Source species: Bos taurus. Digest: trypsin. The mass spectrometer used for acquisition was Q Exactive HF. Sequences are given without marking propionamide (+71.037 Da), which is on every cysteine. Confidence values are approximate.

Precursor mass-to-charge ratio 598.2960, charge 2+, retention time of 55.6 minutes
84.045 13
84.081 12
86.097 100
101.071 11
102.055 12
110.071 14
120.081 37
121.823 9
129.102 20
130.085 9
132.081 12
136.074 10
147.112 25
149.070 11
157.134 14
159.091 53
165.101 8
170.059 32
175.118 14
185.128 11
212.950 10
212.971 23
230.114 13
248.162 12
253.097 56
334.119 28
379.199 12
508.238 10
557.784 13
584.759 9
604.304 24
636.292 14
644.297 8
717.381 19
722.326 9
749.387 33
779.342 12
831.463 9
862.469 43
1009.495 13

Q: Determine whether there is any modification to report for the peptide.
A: Yes, this peptide carries oxidation on M2.

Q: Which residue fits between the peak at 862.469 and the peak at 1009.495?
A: Taking the difference yields 147.026, in agreement with methionine (M) with oxidation, residue mass 147.035.

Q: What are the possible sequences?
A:
1) WM(ox)IIQEMTK - secure

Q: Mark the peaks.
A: {"147.112": "y1 +K", "248.162": "y2 +T", "379.199": "y3 +M", "508.238": "y4 +E", "636.292": "y5 +Q", "749.387": "y6 +I", "862.469": "y7 +I", "1009.495": "y8 +M(ox)", "334.119": "b2 +WM(ox)", "129.102": "y1-18", "130.085": "y1-17", "84.045": "immonium E-18", "84.081": "immonium K-17", "86.097": "immonium L/I", "101.071": "immonium Q", "102.055": "immonium E", "159.091": "immonium W"}

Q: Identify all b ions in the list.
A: b2.

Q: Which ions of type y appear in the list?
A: y1, y2, y3, y4, y5, y6, y7 and y8.